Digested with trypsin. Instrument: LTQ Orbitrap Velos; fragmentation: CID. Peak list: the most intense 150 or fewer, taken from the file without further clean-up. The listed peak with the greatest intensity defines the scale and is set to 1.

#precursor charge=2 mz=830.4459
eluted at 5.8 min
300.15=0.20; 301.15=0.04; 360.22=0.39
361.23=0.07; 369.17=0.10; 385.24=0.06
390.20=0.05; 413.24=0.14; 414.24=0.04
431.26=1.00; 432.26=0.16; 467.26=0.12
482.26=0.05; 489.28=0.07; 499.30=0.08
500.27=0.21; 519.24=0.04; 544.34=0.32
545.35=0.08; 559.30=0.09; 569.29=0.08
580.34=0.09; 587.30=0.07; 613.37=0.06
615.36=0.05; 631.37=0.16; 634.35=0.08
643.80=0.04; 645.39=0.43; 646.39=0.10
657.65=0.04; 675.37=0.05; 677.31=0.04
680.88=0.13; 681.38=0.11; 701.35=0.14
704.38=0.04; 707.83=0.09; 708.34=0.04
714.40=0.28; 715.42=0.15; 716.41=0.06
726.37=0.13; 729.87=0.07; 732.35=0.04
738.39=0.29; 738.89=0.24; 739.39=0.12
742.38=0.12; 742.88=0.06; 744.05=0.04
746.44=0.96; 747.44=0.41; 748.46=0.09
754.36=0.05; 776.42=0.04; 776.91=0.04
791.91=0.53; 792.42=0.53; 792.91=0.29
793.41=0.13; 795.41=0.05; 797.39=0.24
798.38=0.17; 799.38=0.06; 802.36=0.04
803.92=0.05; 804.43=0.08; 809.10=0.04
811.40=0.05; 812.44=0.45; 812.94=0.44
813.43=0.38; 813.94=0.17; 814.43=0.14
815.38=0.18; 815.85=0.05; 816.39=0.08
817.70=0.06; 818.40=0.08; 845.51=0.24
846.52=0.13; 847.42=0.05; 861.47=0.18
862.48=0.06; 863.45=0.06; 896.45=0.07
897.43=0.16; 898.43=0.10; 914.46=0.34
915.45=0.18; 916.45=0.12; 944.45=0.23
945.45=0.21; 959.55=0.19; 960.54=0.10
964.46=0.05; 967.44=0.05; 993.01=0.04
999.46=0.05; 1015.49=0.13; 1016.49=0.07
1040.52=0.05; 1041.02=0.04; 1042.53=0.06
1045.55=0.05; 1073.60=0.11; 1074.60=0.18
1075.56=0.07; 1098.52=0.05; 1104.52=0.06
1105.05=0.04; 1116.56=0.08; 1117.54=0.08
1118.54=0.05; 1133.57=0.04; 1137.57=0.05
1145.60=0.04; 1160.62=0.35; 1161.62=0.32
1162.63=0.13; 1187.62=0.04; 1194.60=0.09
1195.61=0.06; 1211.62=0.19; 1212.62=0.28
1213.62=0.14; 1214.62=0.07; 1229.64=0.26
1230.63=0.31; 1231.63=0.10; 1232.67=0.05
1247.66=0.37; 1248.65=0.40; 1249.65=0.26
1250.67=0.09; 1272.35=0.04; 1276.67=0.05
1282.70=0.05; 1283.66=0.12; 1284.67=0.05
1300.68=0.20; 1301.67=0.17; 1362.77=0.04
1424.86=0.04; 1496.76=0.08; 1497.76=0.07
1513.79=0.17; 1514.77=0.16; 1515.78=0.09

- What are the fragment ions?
  360.22 → y4+
431.26 → y5+
544.34 → y6+
645.39 → y7+
746.44 → y8+
845.51 → y9+
959.55 → y10+
1073.60 → y11+
1160.62 → y12+
1247.66 → y13+
680.88 → y14++
738.39 → y15++
300.15 → b3+
413.24 → b4+
500.27 → b5+
587.30 → b6+
701.35 → b7+
815.38 → b8+
914.46 → b9+
1015.49 → b10+
1116.56 → b11+
1229.64 → b12+
1300.68 → b13+
1513.79 → b16+
414.24 → y5-NH3+
1230.63 → y13-NH3+
729.87 → y15-NH3++
482.26 → b5-H2O+
569.29 → b6-H2O+
797.39 → b8-H2O+
896.45 → b9-H2O+
897.43 → b9-NH3+
1211.62 → b12-H2O+
1212.62 → b12-NH3+
1283.66 → b13-NH3+
1496.76 → b16-NH3+
385.24 → a4+
301.15 → b3+ isotope
361.23 → y4+ isotope
432.26 → y5+ isotope
545.35 → y6+ isotope
646.39 → y7+ isotope
681.38 → y14++ isotope
738.89 → y15++ isotope
739.39 → y15++ 2nd isotope
747.44 → y8+ isotope
798.38 → b8-H2O+ isotope
846.52 → y9+ isotope
898.43 → b9-NH3+ isotope
915.45 → b9+ isotope
916.45 → b9+ 2nd isotope
960.54 → y10+ isotope
1161.62 → y12+ isotope
1162.63 → y12+ 2nd isotope
1213.62 → b12-NH3+ isotope
1214.62 → b12-NH3+ 2nd isotope
1231.63 → y13-NH3+ isotope
1284.67 → b13-NH3+ isotope
1497.76 → b16-NH3+ isotope

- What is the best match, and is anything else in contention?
  AIDLSSNNVTTIAGGVK, probability 99%

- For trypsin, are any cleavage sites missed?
  None.

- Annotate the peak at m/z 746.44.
  The signal at m/z 746.44 is annotated y8+: the last 8 residues (TTIAGGVK), charge 1+.

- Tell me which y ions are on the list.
  y4, y5, y6, y7, y8, y9, y10, y11, y12, y13, y14 and y15.

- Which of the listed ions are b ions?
  b3, b4, b5, b6, b7, b8, b9, b10, b11, b12, b13 and b16.